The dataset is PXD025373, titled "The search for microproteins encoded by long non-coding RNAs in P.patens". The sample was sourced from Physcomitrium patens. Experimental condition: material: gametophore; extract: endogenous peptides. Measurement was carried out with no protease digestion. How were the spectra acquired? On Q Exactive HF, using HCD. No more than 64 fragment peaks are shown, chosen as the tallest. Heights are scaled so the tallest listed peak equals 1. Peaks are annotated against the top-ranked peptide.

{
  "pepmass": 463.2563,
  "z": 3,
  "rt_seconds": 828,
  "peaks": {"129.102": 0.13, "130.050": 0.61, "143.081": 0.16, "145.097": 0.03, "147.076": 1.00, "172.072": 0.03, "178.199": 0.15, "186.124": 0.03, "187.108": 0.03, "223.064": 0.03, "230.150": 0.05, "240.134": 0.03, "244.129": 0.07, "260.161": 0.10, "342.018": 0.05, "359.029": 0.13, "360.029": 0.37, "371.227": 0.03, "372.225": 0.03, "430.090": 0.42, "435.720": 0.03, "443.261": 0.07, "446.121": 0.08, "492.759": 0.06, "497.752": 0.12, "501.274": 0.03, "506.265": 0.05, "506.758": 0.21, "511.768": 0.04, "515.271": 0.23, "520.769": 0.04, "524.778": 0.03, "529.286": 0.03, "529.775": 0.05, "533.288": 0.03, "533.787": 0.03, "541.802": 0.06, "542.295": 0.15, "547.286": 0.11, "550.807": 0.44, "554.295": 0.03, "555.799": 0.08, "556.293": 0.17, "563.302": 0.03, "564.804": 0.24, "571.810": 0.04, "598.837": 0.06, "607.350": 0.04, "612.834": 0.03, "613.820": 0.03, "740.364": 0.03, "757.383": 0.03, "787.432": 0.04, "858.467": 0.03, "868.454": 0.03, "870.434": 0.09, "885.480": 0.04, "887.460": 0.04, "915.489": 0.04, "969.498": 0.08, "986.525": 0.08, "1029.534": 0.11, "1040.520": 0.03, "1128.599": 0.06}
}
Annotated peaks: 130.050 is y1-NH3; 143.081 is b2; 147.076 is y1; 172.072 is int. GN; 230.150 is int. TK; 244.129 is b3; 260.161 is y2; 372.225 is b4; 443.261 is b5; 506.265 is b11-H2O 2+; 506.758 is b11-NH3 2+; 515.271 is b11 2+; 555.799 is b12-H2O 2+; 556.293 is b12-NH3 2+; 564.804 is b12 2+; 612.834 is b13-NH3 2+; 787.432 is b8; 858.467 is b9; 915.489 is b10; 1029.534 is b11; 1128.599 is b12
Candidates, best first:
1. AATKAKDTAGNVLQ [99%]
Mods: none
Calculated mass: 1386.7467 Da
Mass error: +0.3 ppm
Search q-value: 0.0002
Protein's organism: Physcomitrium patens
Stretches of unproven order: K6-T8